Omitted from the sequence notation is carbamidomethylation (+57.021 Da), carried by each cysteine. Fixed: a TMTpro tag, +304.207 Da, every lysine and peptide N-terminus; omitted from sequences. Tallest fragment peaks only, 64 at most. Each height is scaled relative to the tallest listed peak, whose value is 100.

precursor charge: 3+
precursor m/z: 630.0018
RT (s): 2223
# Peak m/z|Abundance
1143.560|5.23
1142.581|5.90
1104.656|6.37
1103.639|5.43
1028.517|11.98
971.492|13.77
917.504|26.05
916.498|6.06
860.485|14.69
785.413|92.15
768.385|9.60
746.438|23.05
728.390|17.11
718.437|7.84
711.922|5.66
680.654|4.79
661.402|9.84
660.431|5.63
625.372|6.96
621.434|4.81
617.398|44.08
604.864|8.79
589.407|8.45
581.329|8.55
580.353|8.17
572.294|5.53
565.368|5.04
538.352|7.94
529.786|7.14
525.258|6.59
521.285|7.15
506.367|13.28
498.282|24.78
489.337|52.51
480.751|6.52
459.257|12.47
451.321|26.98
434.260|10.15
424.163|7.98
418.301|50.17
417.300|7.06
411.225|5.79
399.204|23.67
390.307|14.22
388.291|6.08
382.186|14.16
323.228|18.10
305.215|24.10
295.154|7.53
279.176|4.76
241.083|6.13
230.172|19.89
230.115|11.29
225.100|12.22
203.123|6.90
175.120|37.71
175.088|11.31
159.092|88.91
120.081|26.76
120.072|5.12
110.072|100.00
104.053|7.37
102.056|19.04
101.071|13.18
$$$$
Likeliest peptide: LAQENGWGVMVSHR (prob. 99%)
Elemental formula: C76[13C]7H131N23[15N]2O23S | Precursor mass error: +4.8 ppm | Explained intensity: 66% | Bond coverage: 10 of 13 | Protein: Gamma-enolase (Eno2, P17183) | Position in protein: 359-372 | Organism: Mus musculus
Annotated peaks: Q immonium at 101.07, E immonium at 102.06, M immonium at 104.05, H immonium at 110.07, W immonium at 159.09, y1 at 175.12, int SH at 225.10, y2-NH3 at 295.15, cleaved tag at 305.22, y3-NH3 at 382.19, a1 at 390.31, b1 at 418.30, b2 at 489.34, y4 at 498.28, a3 at 589.41, b3 at 617.40, y6 at 728.39, b4 at 746.44, y7-NH3 at 768.39, y7 at 785.41, b5 at 860.49, b6 at 917.50, y8 at 971.49, y9 at 1028.52

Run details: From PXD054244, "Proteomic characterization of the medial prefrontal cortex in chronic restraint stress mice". The sample originates from Mus musculus. Sample conditions: material: medial prefrontal cortex. Protease: trypsin. Spectra from Orbitrap Fusion Lumos.